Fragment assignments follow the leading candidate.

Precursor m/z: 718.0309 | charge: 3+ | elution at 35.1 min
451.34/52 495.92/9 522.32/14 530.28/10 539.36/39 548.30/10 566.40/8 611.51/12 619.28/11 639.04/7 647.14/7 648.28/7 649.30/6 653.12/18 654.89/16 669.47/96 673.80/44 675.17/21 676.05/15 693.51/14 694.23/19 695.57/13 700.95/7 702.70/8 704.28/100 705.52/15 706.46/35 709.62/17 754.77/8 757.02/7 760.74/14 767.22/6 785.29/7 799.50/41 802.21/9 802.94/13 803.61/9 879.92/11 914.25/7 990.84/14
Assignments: 451.34 = y1 | 522.32 = y2 | 539.36 = b8 2+ | 647.14 = y11-H3PO4 2+ | 648.28 = y4-H3PO4 | 675.17 = b4 or b11 2+ | 704.28 = b12 2+ | 767.22 = b14-H3PO4 2+ | 785.29 = y5-H2O | 803.61 = y5
Top candidate: (tmtpro)-AGEISDLSANSGGS(ph)AK(tmtpro), 0.85; alternatively something else, 0.15
Theoretical neutral mass: 2151.0706 Da; Precursor error: +0.1 ppm; Explained intensity: 34%; Bonds covered: 5 of 15; Measured neutral mass: 2151.071 Da; Residues whose order the peaks leave open: A1-S8, A9-S11, G13-S14

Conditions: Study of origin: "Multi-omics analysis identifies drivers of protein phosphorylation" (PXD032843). The sample analysed here came from Mus musculus. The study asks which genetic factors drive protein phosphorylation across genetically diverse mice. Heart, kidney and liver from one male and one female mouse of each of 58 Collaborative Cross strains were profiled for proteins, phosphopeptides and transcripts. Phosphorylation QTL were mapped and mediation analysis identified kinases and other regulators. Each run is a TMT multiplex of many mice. Sample details: strain: Collaborative Cross strains (mixed in multiplex); material: kidney; treatment: fasted 6 hours; extract: Fe-NTA phosphopeptide enrichment; multiplexed samples: male and female mice of 58 Collaborative Cross strains plus pooled reference. The enzyme used for digestion was Lys-C. Fragmentation: CID. Low-resolution MS/MS; allow 0.5 m/z on fragment masses.